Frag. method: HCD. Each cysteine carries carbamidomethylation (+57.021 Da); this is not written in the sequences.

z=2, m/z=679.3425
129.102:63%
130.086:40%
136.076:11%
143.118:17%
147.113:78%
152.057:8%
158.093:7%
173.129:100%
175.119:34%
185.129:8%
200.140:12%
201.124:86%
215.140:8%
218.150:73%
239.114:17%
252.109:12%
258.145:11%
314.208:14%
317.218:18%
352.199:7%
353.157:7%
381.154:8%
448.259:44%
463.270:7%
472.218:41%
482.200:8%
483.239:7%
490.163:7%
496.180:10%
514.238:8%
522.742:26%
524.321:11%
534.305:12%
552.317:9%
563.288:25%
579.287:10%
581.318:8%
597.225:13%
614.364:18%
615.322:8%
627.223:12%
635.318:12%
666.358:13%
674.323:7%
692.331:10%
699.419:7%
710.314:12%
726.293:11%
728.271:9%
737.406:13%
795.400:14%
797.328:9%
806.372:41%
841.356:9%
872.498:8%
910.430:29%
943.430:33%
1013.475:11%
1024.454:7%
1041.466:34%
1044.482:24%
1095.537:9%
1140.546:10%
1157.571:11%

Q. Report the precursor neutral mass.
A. Applying (m/z − 1.00728) × 2 yields 1356.670 Da.

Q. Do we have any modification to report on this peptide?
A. Yes (deamidation on N8).

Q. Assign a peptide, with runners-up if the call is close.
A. SLLTHNEN(deam)MVAK
Match confidence: 99%
Alternatives: none

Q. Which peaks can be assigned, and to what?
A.
a2+ 173.129
b2+ 201.124
y1+ 147.113
y2+ 218.150
y1-H2O+ 129.102
y4+ 448.259
y7+ 806.372
y8++ 472.218
y1-NH3+ 130.086
b9+ 1041.466
y8+ 943.430
b8+ 910.430
y9++ 522.742
y5+ 563.288
y9+ 1044.482
y3+ 317.218
int. TH 239.114
b7+ 795.400
b3+ 314.208
b6+ 666.358
int. HN 252.109
y2-H2O+ 200.140
b5-H2O+ 534.305
y10+ 1157.571
a9+ 1013.475
a5+ 524.321
y10++ 579.287
int. HNEN(deam) 496.180
b10+ 1140.546
y6+ 692.331
b5+ 552.317
int. LT 215.140
int. HNE 381.154
int. THNE 482.200
int. THN 353.157
b9-NH3+ 1024.454
y6-H2O+ 674.323
int. LTH 352.199
int. NEN(deam)M 490.163

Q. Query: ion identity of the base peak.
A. The identity of the m/z 173.129 peak is a2+: the first 2 residues (SL), charge 1+, minus CO.

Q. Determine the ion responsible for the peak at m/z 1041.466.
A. m/z 1041.466 is labelled b9+, which refers to the first 9 residues (SLLTHNENM), charge 1+.